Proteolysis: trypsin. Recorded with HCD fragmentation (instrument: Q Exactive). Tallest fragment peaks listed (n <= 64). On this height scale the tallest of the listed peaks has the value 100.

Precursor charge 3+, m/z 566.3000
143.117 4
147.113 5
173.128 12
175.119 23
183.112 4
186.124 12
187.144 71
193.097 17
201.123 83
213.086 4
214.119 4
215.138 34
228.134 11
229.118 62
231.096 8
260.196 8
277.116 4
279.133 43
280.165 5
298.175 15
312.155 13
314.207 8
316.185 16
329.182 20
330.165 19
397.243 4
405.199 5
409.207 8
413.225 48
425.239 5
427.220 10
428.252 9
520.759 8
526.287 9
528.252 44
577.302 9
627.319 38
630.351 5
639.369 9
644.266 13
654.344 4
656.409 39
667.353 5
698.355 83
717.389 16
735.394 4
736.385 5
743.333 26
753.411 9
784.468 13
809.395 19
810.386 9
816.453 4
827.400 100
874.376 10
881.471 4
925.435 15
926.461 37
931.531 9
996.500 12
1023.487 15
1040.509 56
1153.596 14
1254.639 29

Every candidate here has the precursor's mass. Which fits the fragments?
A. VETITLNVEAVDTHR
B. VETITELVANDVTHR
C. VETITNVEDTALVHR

Answer: A

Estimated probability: 99%
Peak identities: 175.119 [y1+], 186.124 [internal NV-CO], 187.144 [internal TI-CO], 201.123 [a2+], 213.086 [internal ET-H2O], 214.119 [internal NV], 215.138 [internal TI], 228.134 [internal LN], 229.118 [b2+], 231.096 [internal ET], 298.175 [internal TIT-H2O], 312.155 [b3-H2O+], 316.185 [internal TIT], 329.182 [internal TLN], 330.165 [b3+], 405.199 [y7-H2O++], 413.225 [y3+], 425.239 [b4-H2O+], 428.252 [internal TLNV], 520.759 [y9++], 526.287 [b5-H2O+], 528.252 [y4+], 577.302 [y10++], 627.319 [y5+], 639.369 [b6-H2O+], 698.355 [y6+], 753.411 [b7-H2O+], 809.395 [y7-H2O+], 827.400 [y7+], 926.461 [y8+], 1023.487 [y9-NH3+], 1040.509 [y9+], 1153.596 [y10+], 1254.639 [y11+]
Probable co-eluting peptide: HDDYLVMLK [z=2] - 147.113 [y1+], 260.196 [y2+], 644.266 [b5+], 743.333 [b6+], 874.376 [b7+], 996.500 [y8+]